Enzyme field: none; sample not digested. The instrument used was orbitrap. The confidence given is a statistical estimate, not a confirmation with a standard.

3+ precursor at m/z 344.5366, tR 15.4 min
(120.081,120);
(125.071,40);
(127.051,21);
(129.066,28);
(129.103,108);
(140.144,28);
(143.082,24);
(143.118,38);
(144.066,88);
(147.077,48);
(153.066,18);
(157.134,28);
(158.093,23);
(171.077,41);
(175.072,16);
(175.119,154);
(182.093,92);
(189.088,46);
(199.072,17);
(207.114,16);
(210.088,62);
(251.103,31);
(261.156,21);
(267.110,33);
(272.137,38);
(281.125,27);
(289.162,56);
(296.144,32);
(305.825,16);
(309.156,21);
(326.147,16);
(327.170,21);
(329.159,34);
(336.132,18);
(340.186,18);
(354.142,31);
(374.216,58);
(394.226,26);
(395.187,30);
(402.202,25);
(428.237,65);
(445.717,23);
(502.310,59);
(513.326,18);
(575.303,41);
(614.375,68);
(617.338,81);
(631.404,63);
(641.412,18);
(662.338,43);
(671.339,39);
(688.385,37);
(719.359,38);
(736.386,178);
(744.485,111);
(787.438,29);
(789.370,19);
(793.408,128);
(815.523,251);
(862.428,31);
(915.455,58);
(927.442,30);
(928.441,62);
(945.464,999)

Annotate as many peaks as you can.
815.523 (y7) | 175.119 (y1) | 744.485 (y6) | 614.375 (y5-NH3) | 631.404 (y5) | 189.088 (a2) | 158.093 (y1-NH3) | 513.326 (y4-NH3) | 199.072 (b2-H2O)

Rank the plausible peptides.
DTALTARKR
Estimated probability: 99%

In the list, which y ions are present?
y1, y5, y6 and y7.

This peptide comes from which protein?
Histone-lysine N-methyltransferase 2D (KMT2D, O14686), residues 257 to 265.